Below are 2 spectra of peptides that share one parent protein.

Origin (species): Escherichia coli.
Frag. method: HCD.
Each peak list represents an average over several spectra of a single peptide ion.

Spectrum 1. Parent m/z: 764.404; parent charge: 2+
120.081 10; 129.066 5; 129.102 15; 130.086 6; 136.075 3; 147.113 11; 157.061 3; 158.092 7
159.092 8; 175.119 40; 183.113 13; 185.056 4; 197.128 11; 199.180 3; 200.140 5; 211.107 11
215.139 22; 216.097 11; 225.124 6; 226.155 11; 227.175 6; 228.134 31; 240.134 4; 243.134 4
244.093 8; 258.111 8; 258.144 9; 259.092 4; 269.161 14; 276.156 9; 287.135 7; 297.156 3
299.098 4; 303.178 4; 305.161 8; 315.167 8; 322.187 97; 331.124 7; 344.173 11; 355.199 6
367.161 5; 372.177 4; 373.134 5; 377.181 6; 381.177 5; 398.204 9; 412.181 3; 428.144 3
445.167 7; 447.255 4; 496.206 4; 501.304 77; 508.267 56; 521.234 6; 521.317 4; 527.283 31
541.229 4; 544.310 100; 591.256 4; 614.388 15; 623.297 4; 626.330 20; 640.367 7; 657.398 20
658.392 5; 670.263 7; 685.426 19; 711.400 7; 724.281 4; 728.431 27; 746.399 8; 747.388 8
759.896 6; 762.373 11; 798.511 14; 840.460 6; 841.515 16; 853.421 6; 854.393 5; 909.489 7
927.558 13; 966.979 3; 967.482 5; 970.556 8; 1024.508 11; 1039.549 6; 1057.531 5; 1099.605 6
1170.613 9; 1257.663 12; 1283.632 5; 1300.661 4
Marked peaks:
544.310	y4
228.134	b2
527.283	y4-NH3
728.431	y6
657.398	y5
841.515	y7
129.102	y1-H2O
147.113	y1
211.107	b2-NH3
258.144	y2-H2O
398.204	internal PK[Carbamyl]E
276.156	y2
970.556	y8
315.167	b3
445.167	internal NSNE
331.124	internal SNE
640.367	y5-NH3
711.400	y6-NH3
670.263	b6-NH3
130.086	y1-NH3
1099.605	y9
658.392	y5 isotope
967.482	b9-NH3
854.393	b8-NH3
200.140	a2
373.134	internal NEE
541.229	b5-NH3
447.255	y3
372.177	internal EEL
412.181	b4-NH3
297.156	b3-H2O
Proposed peptide: INSNEELALPK[Carbamyl]EK (99%)

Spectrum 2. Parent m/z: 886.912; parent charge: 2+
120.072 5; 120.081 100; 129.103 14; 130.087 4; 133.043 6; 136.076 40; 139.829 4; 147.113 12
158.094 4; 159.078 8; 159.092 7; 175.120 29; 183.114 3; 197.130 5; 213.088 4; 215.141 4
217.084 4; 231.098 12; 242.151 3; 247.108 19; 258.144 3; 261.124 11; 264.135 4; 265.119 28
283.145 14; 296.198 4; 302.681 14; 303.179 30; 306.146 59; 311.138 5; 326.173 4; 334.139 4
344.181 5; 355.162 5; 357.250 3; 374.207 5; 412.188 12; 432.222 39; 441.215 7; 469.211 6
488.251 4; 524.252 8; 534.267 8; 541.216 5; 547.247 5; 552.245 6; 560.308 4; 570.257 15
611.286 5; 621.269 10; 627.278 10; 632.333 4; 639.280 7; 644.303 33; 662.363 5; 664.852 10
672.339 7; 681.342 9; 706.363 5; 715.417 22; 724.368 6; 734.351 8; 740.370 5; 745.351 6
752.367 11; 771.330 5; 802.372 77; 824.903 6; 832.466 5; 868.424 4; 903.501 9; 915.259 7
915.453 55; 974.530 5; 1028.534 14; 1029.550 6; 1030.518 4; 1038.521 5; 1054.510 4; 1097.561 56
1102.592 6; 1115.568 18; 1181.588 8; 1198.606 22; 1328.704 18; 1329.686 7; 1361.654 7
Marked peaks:
120.081	imm(F)
802.372	y7
306.146	b3
1097.561	y10-H2O
915.453	y8
136.076	imm(Y)
432.222	y3
644.303	y5
303.179	y2
175.120	y1
1198.606	y11-CH4SO
1115.568	y10
1028.534	y9
627.278	y5-NH3
159.078	b2
734.351	y12++
1029.550	y9 isotope
745.351	y6
547.247	y4
158.094	y1-NH3
213.088	internal PD
Proposed peptide: TGFY[Acetyl]M[Oxidation]SLIGTPDEQR (99%)

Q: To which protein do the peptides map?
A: S-ribosylhomocysteine lyase (luxS, P45578).

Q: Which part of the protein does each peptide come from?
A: TGFYMSLIGTPDEQR (85-99), INSNEELALPKEK (153-165).

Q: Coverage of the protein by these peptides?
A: Residues covered: 28; residues in the protein: 171; coverage: 16%.